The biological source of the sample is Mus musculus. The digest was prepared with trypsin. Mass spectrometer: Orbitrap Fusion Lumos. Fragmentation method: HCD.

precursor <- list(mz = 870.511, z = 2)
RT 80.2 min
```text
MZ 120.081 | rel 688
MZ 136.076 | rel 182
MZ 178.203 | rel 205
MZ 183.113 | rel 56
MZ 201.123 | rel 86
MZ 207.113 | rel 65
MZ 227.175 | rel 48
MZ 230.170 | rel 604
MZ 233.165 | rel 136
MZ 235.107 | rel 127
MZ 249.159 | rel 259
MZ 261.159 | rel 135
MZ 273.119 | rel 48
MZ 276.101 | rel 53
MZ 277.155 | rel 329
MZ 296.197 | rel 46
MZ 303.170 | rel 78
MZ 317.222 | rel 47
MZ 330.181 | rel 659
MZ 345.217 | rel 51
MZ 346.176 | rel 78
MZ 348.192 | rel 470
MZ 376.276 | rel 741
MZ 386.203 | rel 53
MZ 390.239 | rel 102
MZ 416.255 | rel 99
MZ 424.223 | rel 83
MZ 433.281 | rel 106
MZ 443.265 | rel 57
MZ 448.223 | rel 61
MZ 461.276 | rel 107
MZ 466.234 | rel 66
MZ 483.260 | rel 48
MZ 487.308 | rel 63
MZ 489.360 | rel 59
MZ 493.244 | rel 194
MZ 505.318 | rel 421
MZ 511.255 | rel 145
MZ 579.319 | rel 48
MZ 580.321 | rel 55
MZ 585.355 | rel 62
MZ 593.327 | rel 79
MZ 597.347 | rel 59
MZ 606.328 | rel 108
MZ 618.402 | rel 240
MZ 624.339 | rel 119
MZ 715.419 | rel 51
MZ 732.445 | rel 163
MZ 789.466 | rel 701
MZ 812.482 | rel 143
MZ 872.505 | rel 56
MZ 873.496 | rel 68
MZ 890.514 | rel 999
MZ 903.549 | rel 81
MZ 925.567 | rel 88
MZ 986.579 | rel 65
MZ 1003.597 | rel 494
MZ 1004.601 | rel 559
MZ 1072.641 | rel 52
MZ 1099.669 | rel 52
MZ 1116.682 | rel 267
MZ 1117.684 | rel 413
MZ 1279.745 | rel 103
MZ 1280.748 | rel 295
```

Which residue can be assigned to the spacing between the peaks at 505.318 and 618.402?
Difference 113.084, in line with leucine or isoleucine (L/I) (residue mass 113.084).

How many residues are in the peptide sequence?
The peptide is 13 residues long.

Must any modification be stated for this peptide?
Yes. To report: a TMT 6/10/11-plex tag on K13.

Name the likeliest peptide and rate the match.
LSFLYLITGNLEK(+229.16), 0.99

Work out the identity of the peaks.
890.514 y6
376.276 y1
789.466 y5
120.081 immonium F
330.181 b3-18
230.170 whole tag
1004.601 y7 isotope
1003.597 y7
348.192 b3
505.318 y2
277.155 int(LY)
1116.682 y8
249.159 int(LY-28)
618.402 y3
136.076 immonium Y
732.445 y4
511.255 int(SFLY)
233.165 int(FL-28)
261.159 int(FL)
235.107 int(SF)
624.339 b5
606.328 b5-18
461.276 b4
433.281 a4
1279.745 y9
390.239 int(LYL)
201.123 b2
424.223 int(FLY)
986.579 y7-17
207.113 int(SF-28)
487.308 y2-18
443.265 b4-18
183.113 b2-18
872.505 y6-18
386.203 int(ITGN)
715.419 y4-17
227.175 int(LI)
273.119 int(TGN)

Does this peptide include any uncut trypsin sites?
No, none.

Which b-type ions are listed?
b2, b3, b4 and b5.

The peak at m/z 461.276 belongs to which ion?
m/z 461.276 is identified as b4, representing the first 4 residues (LSFL), charge 1+.

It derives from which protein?
Coatomer subunit alpha (Copa, Q8CIE6), residues 703 to 715.